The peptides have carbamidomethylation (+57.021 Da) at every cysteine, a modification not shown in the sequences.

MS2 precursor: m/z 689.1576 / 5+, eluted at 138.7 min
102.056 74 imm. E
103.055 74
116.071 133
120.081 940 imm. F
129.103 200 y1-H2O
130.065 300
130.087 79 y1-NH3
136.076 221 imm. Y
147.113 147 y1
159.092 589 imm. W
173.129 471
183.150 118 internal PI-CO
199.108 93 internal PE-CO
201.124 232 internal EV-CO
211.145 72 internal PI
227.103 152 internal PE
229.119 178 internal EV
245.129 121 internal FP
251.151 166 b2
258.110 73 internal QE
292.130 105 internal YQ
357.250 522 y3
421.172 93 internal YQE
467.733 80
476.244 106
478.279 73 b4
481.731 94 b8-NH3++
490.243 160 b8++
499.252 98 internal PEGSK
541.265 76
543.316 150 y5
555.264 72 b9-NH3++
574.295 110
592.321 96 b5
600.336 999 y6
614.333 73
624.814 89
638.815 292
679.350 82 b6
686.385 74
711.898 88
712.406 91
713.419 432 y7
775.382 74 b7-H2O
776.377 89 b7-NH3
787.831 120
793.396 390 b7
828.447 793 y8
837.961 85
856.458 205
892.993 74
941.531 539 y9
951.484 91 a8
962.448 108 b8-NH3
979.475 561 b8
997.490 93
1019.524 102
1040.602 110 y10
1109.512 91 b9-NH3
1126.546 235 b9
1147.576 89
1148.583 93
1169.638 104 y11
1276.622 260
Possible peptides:
* LHNLNSNWFPEGSKPFIYQEVIDLGGEPIK [99%]
Modifications: none
Formula: C160H237N39O46
Share of listed intensity explained: 75%
Bond coverage: 16 of 29
Neutral mass: 3440.752 Da
Residues the ladder does not order: L1-H2, N3-L4, P10-Q19, G26-E27, P28-I29

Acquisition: Taxon: Homo sapiens. Enzyme: trypsin. Fragmented using HCD.